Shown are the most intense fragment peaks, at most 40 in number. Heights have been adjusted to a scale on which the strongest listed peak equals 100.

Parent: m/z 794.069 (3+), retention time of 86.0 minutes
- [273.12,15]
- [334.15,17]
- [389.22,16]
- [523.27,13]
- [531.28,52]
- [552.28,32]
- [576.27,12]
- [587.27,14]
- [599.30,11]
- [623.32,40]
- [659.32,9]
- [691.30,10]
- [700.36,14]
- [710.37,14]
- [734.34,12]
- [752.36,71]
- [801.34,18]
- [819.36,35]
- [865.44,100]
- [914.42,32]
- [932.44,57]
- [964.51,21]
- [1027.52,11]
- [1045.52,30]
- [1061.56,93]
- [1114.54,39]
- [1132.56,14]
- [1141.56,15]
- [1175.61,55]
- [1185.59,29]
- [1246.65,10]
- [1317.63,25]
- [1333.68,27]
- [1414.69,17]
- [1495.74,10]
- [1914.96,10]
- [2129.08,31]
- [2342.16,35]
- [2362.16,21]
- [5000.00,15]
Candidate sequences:
#1 TM(ox)TLEDQIVSANPVLEAYGNAK, probability 0.75
#2 TMTLEDQIVSANP(ox)VLEAYGNAK, probability 0.15
Interpreted peaks, taking the likeliest candidate:
273.12 → internal-SAN
389.22 → y4
531.28 → y10^2
552.28 → y5
623.32 → y6
734.34 → y7-H2O
752.36 → y7
865.44 → y8
964.51 → y9
1061.56 → y10
1175.61 → y11
1246.65 → y12
1333.68 → y13

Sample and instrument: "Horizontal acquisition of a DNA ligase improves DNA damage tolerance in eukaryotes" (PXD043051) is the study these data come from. Organism of origin: Adineta vaga. Sample conditions: material: whole animal soluble protein extract. Cleaved with trypsin. The data come from timsTOF Pro.